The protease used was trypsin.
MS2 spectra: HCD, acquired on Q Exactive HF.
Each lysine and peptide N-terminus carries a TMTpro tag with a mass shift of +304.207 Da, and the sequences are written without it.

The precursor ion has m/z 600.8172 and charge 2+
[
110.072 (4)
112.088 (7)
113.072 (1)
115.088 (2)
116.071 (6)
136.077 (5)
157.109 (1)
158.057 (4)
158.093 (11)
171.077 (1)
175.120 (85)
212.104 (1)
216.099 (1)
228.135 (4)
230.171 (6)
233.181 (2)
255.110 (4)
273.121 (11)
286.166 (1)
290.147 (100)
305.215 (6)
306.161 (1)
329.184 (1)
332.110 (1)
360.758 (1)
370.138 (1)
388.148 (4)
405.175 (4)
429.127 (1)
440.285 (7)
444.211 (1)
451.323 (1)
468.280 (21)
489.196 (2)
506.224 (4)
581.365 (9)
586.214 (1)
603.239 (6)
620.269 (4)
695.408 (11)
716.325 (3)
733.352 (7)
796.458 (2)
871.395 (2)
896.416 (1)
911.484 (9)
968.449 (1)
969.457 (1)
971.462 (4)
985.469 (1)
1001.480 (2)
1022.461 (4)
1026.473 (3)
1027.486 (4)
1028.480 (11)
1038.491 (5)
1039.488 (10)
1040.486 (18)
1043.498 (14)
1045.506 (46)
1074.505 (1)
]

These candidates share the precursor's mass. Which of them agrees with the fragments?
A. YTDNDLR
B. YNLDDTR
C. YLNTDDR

Final answer: C, YLNTDDR. Matched b and y ion counts: 3 for A, 5 for B and 11 for C.

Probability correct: 99%
Interpreted peaks: 112.088 [Imm-R-NH3]; 136.077 [Imm-Y]; 157.109 [y1-H2O]; 158.093 [y1-NH3]; 175.120 [y1]; 216.099 [int(NT)]; 228.135 [int(LN)]; 273.121 [y2-NH3]; 290.147 [y2]; 305.215 [cleaved tag]; 329.184 [int(LNT)]; 332.110 [int(TDD)]; 388.148 [y3-NH3]; 405.175 [y3]; 440.285 [a1]; 444.211 [int(LNTD)]; 468.280 [b1]; 489.196 [y4-NH3]; 506.224 [y4]; 581.365 [b2]; 603.239 [y5-NH3]; 620.269 [y5]; 695.408 [b3]; 716.325 [y6-NH3]; 733.352 [y6]; 796.458 [b4]; 911.484 [b5]